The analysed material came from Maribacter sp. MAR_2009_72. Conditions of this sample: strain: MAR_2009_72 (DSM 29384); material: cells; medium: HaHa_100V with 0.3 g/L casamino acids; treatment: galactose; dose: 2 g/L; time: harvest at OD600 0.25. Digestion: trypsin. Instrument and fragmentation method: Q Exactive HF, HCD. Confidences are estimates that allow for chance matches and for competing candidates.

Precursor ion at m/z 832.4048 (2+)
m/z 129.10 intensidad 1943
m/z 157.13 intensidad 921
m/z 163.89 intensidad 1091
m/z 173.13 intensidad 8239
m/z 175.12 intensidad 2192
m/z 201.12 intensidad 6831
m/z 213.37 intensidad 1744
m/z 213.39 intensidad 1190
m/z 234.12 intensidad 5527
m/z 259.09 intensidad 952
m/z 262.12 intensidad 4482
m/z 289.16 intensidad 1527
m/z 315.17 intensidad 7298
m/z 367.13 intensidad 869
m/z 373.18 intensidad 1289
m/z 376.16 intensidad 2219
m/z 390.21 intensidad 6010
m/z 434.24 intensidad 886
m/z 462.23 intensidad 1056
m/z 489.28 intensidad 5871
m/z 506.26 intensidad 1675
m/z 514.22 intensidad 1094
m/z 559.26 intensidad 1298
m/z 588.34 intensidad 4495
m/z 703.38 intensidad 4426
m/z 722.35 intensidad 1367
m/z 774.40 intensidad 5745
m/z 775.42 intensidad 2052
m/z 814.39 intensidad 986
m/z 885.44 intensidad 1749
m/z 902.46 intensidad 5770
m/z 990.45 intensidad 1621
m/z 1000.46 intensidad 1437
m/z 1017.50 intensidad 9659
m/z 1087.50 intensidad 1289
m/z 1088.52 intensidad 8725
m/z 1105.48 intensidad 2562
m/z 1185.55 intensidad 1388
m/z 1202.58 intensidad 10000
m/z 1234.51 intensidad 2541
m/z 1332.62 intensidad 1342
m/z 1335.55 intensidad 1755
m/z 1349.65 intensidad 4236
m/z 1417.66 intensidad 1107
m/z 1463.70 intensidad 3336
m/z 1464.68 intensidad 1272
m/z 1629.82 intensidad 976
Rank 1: TVNFNADQADVVTNR
Match probability: 0.99
PTMs: none; Molecular formula: C69H110N22O26; Theoretical neutral mass: 1662.7962 Da; Explained intensity: 79%; Order taken from the database: T1-V2
Fragment annotation: 175.12 y1, 289.16 y2, 390.21 y3, 489.28 y4, 588.34 y5, 703.38 y6, 774.40 y7, 902.46 y8, 1017.50 y9, 1088.52 y10, 1202.58 y11, 1349.65 y12, 1463.70 y13, 201.12 b2, 315.17 b3, 462.23 b4, 373.18 y3-NH3, 885.44 y8-NH3, 1000.46 y9-NH3, 1185.55 y11-NH3, 1332.62 y12-NH3, 559.26 b5-NH3, 173.13 a2, 434.24 a4, 234.12 internal-NF-CO, 262.12 internal-NF